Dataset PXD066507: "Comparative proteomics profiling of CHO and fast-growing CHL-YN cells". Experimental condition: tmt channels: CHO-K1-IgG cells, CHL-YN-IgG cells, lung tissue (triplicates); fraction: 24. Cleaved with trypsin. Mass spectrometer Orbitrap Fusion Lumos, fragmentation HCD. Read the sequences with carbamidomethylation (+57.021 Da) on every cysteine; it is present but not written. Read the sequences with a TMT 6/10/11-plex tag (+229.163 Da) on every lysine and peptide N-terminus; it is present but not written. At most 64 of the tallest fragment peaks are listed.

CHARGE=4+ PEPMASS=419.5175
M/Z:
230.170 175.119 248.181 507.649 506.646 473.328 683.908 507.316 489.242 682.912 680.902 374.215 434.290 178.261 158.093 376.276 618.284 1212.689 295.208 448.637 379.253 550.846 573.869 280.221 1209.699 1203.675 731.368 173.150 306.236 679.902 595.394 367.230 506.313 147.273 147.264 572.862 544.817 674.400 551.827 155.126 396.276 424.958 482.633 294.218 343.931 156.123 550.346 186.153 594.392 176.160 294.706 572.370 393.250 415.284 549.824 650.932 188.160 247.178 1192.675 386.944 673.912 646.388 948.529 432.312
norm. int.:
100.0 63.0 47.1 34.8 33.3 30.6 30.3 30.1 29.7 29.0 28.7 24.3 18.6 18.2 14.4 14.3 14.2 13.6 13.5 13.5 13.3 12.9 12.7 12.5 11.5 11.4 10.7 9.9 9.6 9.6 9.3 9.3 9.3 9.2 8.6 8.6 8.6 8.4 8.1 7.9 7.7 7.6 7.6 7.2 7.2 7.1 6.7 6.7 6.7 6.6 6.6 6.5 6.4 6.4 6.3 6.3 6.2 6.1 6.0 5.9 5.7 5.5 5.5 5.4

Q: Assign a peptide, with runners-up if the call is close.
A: KKLEGGAER
Match probability: 0.99

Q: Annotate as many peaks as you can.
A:
175.119: y1+
489.242: y5+
618.284: y6+
731.368: y7+
544.817: y8++
294.218: b1++
396.276: b4+++
415.284: b5+++
650.932: b6++
434.290: b6+++
158.093: y1-NH3+
230.170: intact tag

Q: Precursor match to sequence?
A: Using the theoretical m/z of 419.5172, one obtains an error of +0.7 ppm.

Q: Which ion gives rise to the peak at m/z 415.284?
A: The signal at m/z 415.284 corresponds to b5+++, namely the first 5 residues (KKLEG), charge 3+.

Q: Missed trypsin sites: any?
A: missed=2; after K1 and K2.